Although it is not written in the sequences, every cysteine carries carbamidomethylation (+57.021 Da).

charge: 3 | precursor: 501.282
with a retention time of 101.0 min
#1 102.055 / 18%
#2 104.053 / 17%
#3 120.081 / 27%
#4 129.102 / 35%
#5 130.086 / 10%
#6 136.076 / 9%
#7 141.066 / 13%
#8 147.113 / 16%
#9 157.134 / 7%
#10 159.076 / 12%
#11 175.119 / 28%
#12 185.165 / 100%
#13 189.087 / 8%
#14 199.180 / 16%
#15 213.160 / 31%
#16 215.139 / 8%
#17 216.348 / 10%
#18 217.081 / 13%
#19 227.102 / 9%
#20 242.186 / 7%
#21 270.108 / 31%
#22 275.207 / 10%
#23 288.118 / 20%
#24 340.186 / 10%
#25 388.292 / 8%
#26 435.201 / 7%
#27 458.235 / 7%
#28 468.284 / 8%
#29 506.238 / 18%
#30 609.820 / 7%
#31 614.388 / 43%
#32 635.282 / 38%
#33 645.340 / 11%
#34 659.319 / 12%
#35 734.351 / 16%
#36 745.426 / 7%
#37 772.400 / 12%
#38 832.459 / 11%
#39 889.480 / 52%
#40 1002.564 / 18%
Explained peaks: {"y1": 147.113, "y2": 275.207, "y3": 388.292, "y5": 614.388, "y6": 745.426, "y7": 832.459, "y8": 889.480, "y9": 1002.564, "y11++": 609.820, "y12++": 645.340, "b2": 213.160, "y1-H2O": 129.102, "y1-NH3": 130.086, "a2": 185.165, "int. AS-H2O": 141.066, "int. AS": 159.076, "int. SE-CO": 189.087, "int. SE": 217.081, "int. PE": 227.102, "int. LK": 242.186, "int. ASE-H2O": 270.108, "int. ASE": 288.118, "int. PEL": 340.186, "int. PELK": 468.284, "immonium E": 102.055, "immonium M": 104.053}
Assignment: VIASELGSMPELKK (near certain)
Modified residues: none
Molecular formula: C66H116N16O21S
Calculated monoisotopic mass: 1500.8222 Da
Backbone bonds with an ion: 10 of 13
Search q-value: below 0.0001
Protein: Leucine--tRNA ligase, cytoplasmic (LARS1, Q9P2J5)
Position in protein: 971-984
Observed mass: 1500.824 Da

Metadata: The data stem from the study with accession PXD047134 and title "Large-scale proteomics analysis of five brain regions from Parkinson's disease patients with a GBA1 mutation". Source species: Homo sapiens. Conditions of this sample: material: brain tissue; clinical group: idiopathic Parkinson's disease. Peptides were produced with trypsin as the protease. The instrument in this experiment was Q Exactive HF; ions were fragmented by HCD.